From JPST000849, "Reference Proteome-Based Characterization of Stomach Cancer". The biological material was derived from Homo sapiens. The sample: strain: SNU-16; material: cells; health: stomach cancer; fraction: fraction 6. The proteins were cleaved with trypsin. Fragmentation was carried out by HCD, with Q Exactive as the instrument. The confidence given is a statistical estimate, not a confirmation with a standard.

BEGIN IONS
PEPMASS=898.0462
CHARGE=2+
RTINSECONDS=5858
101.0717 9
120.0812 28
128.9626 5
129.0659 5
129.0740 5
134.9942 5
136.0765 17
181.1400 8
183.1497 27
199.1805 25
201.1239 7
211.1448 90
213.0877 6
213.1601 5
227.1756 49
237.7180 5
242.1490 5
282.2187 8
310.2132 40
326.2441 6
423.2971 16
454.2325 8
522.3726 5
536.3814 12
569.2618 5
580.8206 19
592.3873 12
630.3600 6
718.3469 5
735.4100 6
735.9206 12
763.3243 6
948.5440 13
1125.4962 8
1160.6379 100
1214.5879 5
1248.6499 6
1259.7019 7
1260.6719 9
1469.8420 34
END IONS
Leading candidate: LLVPLVPDLQDVAQLR[Label:13C(6)] - confident, 99%
Modifications: a heavy SILAC label on R16; Monoisotopic mass: 1794.0710 Da; Error: +3.8 ppm; Bonds covered: 7 of 15; Protein match: Extended synaptotagmin-1 (ESYT1, Q9BSJ8); Protein positions: 308-323; Neutral mass: 1794.078 Da; Stretches of unproven order: P7-D11, V12-L15
Fragment matches:
101.0717,imm Q
181.1400,y1
183.1497,internal PL-28
199.1805,a2
211.1448,internal PL
213.0877,internal PD
213.1601,internal LV
227.1756,b2
242.1490,internal LQ
310.2132,internal LVP
326.2441,b3
423.2971,b4
454.2325,internal PDLQ
536.3814,b5
580.8206,y10^2
592.3873,y5
630.3600,y11^2
1160.6379,y10
1259.7019,y11
1469.8420,y13